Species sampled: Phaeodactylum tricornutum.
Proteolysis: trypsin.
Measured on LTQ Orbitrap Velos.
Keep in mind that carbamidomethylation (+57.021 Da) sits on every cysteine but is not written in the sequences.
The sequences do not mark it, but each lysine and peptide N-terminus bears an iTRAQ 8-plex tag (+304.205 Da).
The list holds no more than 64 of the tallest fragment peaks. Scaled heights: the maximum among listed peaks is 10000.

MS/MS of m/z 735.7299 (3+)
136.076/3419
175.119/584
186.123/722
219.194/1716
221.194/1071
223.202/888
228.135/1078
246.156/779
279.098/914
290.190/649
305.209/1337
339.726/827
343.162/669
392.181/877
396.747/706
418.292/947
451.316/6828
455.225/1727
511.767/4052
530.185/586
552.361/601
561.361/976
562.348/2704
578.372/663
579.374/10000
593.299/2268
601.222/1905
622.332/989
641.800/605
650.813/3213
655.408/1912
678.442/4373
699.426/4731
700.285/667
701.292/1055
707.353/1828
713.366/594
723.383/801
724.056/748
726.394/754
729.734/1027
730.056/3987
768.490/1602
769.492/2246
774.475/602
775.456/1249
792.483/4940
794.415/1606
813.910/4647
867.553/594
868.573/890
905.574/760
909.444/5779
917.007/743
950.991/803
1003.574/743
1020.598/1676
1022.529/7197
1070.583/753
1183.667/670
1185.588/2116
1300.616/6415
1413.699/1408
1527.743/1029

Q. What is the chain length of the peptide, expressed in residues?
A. 14 residues.

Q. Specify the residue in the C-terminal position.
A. Lysine, i.e. K.

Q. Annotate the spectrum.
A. 579.374 y2+; 1022.529 b7+; 451.316 y1+; 1300.616 b9+; 909.444 b6+; 792.483 y4+; 678.442 y3+; 730.056 p-NH3+++; 136.076 immonium Y; 562.348 y2-NH3+; 1185.588 b8+; 1020.598 y6+; 794.415 b5+; 1413.699 b10+; 305.209 intact tag; 775.456 y4-NH3+; 228.135 internal-LN; 1527.743 b11+; 729.734 p-H2O+++; 622.332 b3+; 561.361 y2-H2O+; 279.098 internal-YD; 392.181 internal-DLY; 339.726 y3++; 723.383 b4+; 905.574 y5+; 1003.574 y6-NH3+; 396.747 y4++; 1183.667 y7+; 343.162 internal-DLN; 290.190 y2++; 774.475 y4-H2O+

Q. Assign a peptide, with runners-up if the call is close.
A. TSETADLYDLNVQK
Match probability: 99%
Also possible: none

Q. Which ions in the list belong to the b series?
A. b3, b4, b5, b6, b7, b8, b9, b10 and b11.

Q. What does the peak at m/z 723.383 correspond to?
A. Identity of m/z 723.383: b4+ - the first 4 residues (TSET), charge 1+.

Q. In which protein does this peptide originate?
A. Uncharacterized protein (PTTT1_LOCUS33491, A0A8J9SB50), residues 62 to 75.